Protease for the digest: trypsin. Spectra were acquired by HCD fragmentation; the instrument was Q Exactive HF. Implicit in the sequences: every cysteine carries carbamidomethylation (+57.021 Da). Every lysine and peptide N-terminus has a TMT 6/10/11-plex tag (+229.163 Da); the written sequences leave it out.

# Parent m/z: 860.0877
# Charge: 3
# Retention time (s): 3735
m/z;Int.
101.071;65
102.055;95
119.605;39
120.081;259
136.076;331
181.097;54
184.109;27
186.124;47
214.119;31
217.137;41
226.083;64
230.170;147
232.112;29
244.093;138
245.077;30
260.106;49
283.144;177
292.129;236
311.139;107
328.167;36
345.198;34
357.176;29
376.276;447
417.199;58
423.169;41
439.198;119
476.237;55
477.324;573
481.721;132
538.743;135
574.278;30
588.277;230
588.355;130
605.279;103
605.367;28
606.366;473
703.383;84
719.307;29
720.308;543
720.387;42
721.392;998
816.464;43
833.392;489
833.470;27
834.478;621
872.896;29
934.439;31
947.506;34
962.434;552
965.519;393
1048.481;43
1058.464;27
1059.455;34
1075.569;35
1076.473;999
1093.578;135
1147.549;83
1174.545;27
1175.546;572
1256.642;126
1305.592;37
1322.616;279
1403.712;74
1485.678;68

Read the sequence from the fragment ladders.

The 3+ precursor at m/z 860.0877 corresponds to a neutral mass of 2577.241 Da.

We read the y series from the C-terminus, starting from water plus a proton (19.018):
y1 376.276: +357.258 = K(+229.16)
y2 477.324: +101.048 = T
y3 606.366: +129.042 = E
y4 721.392: +115.026 = D
y5 834.478: +113.086 = L/I
y6 965.519: +131.041 = M
y7 1093.578: +128.059 = Q
y8 1256.642: +163.064 = Y
y9 1403.712: +147.070 = F
Going from the last y ion to the whole peptide (MH+): 1174.54 = a gap (residues unknown)

b series read N-terminus first; origin at a proton (1.007):
b1 345.198: +344.191 = D with the terminal +229.16
b2 476.237: +131.039 = M
b3 605.279: +129.042 = E
b4 720.308: +115.029 = D
b5 833.392: +113.084 = L/I
b6 962.434: +129.042 = E
b7 1076.473: +114.039 = N
b8 1175.546: +99.073 = V
b9 1322.616: +147.070 = F
b10 1485.678: +163.062 = Y

Sequence matched: DMEDLENVFYQMIDETK (theoretical mass 2577.238 Da). The masses do not tell L from I, so that choice is not read from the ladders.

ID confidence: 0.99
Labelled peaks: {"376.276": "y1", "477.324": "y2", "606.366": "y3", "721.392": "y4", "834.478": "y5", "965.519": "y6", "1093.578": "y7", "1256.642": "y8", "1403.712": "y9", "345.198": "b1", "476.237": "b2", "605.279": "b3", "720.308": "b4", "833.392": "b5", "962.434": "b6", "1076.473": "b7", "1175.546": "b8", "1322.616": "b9", "1485.678": "b10", "588.355": "y3-18", "703.383": "y4-18", "816.464": "y5-18", "947.506": "y6-18", "1075.569": "y7-18", "1058.464": "b7-18", "1059.455": "b7-17", "1305.592": "b9-17", "934.439": "a6", "1048.481": "a7", "1147.549": "a8", "186.124": "internal NV-28", "214.119": "internal NV", "226.083": "internal EN-18", "232.112": "internal QM-28", "244.093": "internal EN", "245.077": "internal ED", "260.106": "internal QM", "283.144": "internal FY-28", "292.129": "internal YQ", "311.139": "internal FY", "357.176": "internal LEN", "423.169": "internal YQM", "439.198": "internal FYQ", "101.071": "immonium Q", "102.055": "immonium E", "120.081": "immonium F", "136.076": "immonium Y", "230.170": "cleaved tag"}